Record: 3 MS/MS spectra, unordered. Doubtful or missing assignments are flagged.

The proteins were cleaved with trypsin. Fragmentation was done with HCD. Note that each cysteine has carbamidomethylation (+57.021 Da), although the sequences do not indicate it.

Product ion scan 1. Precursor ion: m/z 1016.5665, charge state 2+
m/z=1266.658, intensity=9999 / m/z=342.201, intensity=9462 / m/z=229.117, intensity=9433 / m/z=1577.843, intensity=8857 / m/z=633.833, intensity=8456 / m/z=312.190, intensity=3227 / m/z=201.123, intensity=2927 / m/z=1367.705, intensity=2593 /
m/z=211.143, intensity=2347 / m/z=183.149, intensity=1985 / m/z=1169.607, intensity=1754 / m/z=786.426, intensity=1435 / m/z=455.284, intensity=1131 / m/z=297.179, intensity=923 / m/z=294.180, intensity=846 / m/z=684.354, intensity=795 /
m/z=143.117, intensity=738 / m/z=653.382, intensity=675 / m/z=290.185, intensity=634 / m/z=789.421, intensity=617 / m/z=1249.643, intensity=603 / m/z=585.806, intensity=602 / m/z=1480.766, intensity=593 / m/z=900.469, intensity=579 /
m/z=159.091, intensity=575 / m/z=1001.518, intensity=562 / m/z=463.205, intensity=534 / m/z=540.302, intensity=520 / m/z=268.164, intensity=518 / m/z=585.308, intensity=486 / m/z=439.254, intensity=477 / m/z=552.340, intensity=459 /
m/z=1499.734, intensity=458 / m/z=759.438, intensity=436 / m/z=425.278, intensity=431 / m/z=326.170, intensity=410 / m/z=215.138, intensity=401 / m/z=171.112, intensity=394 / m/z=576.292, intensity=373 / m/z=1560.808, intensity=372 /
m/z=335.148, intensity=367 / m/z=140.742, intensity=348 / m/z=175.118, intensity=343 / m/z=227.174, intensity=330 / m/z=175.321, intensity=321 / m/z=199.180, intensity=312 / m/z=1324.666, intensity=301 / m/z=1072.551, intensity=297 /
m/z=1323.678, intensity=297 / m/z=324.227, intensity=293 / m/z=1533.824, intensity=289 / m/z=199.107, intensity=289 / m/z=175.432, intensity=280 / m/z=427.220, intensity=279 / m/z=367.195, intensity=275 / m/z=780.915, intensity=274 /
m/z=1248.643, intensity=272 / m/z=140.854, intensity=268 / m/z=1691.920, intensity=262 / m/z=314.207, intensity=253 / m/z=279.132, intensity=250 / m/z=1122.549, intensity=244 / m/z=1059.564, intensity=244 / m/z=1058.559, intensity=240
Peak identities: y1 (175.118) | y2 (335.148) | y3 (463.205) | y4 (576.292) | y6 (786.426) | y7 (900.469) | y8 (1001.518) | y9 (1072.551) | y10 (1169.607) | y10^2 (585.308) | y11 (1266.658) | y11^2 (633.833) | y12 (1367.705) | y12^2 (684.354) | y14 (1577.843) | y14^2 (789.421) | b2 (229.117) | b3 (342.201) | b4 (455.284) | b5 (552.340) | y11-H2O (1248.643) | y11-NH3 (1249.643) | y14-NH3 (1560.808) | y14-NH3^2 (780.915) | a2 (201.123) | a3 (314.207) | int. TP-CO (171.112) | int. LP-CO (183.149) | int. TP (199.107) | int. LL-CO (199.180) | int. LP (211.143) | int. IT (215.138) | int. LL (227.174) | int. PIT-H2O (294.180) | int. PIT (312.190) | int. LLP (324.227) | int. TPPA (367.195) | y10^2 M+1 (585.806)
Top candidate: DLLLPITPPATNPLLQCR
How sure: confident
Lower-ranked matches: -
Precursor mass error: -0.1 ppm
Order not shown by the fragments: D1-L2, P13-L14

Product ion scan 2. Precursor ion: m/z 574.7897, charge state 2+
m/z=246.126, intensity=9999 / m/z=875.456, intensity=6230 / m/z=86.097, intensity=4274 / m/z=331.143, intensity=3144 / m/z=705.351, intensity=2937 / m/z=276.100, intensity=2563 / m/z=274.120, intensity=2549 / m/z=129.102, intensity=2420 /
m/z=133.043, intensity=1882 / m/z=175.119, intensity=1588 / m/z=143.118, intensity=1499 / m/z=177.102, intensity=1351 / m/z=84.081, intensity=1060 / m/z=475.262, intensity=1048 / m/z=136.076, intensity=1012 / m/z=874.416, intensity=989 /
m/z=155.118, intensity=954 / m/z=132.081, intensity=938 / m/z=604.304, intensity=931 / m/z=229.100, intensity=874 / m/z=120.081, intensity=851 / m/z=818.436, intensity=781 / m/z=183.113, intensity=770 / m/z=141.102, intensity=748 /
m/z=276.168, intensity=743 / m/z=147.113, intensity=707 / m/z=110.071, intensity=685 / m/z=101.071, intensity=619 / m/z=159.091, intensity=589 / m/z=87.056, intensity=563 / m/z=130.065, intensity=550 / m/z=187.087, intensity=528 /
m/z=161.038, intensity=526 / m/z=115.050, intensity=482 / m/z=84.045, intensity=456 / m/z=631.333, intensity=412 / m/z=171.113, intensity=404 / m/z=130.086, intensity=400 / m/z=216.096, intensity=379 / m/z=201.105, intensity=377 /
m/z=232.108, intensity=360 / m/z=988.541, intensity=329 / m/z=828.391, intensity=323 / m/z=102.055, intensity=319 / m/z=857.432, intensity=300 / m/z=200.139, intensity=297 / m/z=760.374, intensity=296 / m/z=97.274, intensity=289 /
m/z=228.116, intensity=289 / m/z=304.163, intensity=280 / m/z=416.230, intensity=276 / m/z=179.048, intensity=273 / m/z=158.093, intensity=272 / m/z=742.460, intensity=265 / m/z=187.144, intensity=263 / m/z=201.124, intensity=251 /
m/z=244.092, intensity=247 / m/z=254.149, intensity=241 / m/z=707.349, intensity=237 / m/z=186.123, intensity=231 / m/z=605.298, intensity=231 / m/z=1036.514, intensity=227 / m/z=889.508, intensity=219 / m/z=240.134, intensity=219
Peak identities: y1 (175.119) | y2 (276.168) | y4 (475.262) | y5 (604.304) | y6 (705.351) | y7 (818.436) | y8 (875.456) | y9 (988.541) | b2 (274.120) | b3 (331.143) | y1-NH3 (158.093) | a1 (133.043) | a2 (246.126) | int. LG-CO (143.118) | int. LG (171.113) | immonium E-H2O (84.045) | immonium L/I (86.097) | immonium Q (101.071) | immonium E (102.055)
Top candidate: CLGLTEAQTR
How sure: confident
Lower-ranked matches: -
Precursor mass error: -0.6 ppm
Order not shown by the fragments: A7-Q8

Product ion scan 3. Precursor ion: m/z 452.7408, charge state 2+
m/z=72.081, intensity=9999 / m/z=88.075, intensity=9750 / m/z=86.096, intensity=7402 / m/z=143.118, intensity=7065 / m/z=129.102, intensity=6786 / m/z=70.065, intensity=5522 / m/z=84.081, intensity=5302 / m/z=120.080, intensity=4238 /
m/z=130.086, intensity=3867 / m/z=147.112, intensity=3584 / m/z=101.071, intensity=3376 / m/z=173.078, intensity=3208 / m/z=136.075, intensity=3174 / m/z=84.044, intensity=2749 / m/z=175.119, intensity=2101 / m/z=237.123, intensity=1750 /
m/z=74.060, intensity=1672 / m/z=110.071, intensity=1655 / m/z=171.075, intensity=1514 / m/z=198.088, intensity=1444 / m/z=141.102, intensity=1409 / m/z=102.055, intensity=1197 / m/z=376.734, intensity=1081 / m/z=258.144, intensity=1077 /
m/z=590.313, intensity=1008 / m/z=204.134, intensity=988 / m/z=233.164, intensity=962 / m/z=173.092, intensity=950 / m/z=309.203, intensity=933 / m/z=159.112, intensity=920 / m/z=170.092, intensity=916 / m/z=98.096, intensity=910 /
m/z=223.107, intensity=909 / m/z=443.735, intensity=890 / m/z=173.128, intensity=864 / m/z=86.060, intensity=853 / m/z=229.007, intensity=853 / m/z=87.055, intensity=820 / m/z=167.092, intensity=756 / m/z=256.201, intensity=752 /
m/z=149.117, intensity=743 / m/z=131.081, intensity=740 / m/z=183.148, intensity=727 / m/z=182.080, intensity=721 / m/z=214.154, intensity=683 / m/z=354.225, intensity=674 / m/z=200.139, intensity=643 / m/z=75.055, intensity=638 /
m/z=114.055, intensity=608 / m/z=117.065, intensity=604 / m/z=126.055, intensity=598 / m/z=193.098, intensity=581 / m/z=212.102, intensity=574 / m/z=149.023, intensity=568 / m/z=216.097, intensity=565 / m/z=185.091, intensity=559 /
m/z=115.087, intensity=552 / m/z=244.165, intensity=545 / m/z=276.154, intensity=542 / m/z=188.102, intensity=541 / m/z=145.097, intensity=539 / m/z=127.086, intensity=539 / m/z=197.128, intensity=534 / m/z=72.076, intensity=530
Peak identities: y1 (147.112) | y2 (276.154) | y5 (590.313) | b2 (216.097) | y1-H2O (129.102) | y1-NH3 (130.086) | y2-H2O (258.144) | b2-H2O (198.088) | a1 (101.071) | a2 (188.102) | prec-H2O^2 (443.735) | immonium V (72.081) | immonium E-H2O (84.044) | immonium K-NH3 (84.081) | immonium L/I (86.096) | immonium N (87.055) | immonium E (102.055)
Top candidate: QSVSNLEK
How sure: possible
Lower-ranked matches: -